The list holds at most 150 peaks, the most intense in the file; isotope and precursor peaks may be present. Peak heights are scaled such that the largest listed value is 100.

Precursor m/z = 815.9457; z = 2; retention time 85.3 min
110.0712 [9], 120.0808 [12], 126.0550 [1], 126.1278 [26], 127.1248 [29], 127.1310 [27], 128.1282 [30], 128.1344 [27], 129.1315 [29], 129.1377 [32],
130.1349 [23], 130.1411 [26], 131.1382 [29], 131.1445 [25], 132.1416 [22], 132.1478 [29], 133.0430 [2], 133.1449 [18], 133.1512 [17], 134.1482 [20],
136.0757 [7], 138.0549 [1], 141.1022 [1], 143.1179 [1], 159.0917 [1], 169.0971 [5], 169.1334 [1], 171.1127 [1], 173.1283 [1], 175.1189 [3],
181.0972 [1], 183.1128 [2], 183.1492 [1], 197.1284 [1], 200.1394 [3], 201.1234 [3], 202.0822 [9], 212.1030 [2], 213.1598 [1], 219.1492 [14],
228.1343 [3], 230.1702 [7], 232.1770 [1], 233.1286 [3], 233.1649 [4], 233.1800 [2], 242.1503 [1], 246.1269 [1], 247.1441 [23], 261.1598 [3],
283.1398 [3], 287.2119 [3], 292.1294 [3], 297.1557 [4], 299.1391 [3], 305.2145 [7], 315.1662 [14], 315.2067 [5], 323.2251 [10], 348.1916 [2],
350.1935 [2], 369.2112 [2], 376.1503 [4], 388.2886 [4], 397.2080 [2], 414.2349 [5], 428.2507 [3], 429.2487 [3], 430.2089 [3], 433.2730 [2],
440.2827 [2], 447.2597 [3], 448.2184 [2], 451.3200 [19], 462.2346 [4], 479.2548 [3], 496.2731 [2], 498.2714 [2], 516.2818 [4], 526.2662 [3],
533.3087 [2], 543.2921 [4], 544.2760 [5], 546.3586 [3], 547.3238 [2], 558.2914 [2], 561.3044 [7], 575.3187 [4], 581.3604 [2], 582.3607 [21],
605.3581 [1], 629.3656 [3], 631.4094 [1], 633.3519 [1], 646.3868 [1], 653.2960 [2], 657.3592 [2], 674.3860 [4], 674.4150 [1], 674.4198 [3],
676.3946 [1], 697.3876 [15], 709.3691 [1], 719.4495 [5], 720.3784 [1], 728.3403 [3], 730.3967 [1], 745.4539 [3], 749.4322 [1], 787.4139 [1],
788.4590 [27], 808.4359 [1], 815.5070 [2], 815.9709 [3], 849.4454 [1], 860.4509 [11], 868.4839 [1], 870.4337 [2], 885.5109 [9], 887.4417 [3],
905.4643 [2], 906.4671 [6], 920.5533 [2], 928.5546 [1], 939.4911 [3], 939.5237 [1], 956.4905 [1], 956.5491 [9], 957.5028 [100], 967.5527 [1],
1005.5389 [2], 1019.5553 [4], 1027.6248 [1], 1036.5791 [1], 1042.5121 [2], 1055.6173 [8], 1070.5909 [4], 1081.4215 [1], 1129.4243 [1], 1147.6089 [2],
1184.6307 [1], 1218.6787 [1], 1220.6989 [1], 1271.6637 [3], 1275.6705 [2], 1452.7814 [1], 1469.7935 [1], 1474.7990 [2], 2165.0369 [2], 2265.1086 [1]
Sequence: VFISNIPYDMK[TMTpro]
Match confidence: secure, 99%
Runners-up: none found
Mass error: +0.5 ppm; Backbone bonds with an ion: 9 of 10; Neutral mass: 1629.877 Da; Stretches of unproven order: V1-F2
Assigned peaks: 120.08: imm F | 126.13: reporter ion | 127.12: reporter ion | 127.13: reporter ion | 128.13: reporter ion | 128.13: reporter ion | 129.13: reporter ion | 129.14: reporter ion | 130.13: reporter ion | 130.14: reporter ion | 131.14: reporter ion | 131.14: reporter ion | 132.14: reporter ion | 132.15: reporter ion | 133.14: reporter ion | 133.15: reporter ion | 134.15: reporter ion | 136.08: imm Y | 173.13: int IS-CO | 183.11: int IS-H2O | 200.14: int NI-CO | 201.12: int IS | 202.08: int SN | 219.15: a2 | 228.13: int NI | 233.16: int FI-CO | 247.14: b2 | 261.16: int FI | 297.16: int ISN-H2O | 305.21: intact tag | 315.17: int ISN | 348.19: int FIS | 376.15: int PYD | 428.25: int ISNI | 429.25: b4-H2O | 447.26: b4 | 451.32: y1 | 462.23: int FISN | 479.25: y5²⁺ | 533.31: a5 | 543.29: b5-H2O | 544.28: b5-NH3 | 561.30: b5 | 582.36: y2 | 657.36: b6-NH3 | 674.39: b6 | 697.39: y3 | 860.45: y4 | 939.49: y5-H2O | 957.50: y5 | 1070.59: y6 | 1184.63: y7 | 1271.66: y8

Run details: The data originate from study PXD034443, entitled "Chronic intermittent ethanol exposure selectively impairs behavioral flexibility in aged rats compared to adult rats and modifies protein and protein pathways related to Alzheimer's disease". The material is from Rattus norvegicus. Sample conditions: material: hippocampus; time: young adult (8 weeks old at start); tmt mix: ethanol gavage and water gavage rats; fraction: 7. Digestion: trypsin. Instrument of acquisition: Q Exactive HF.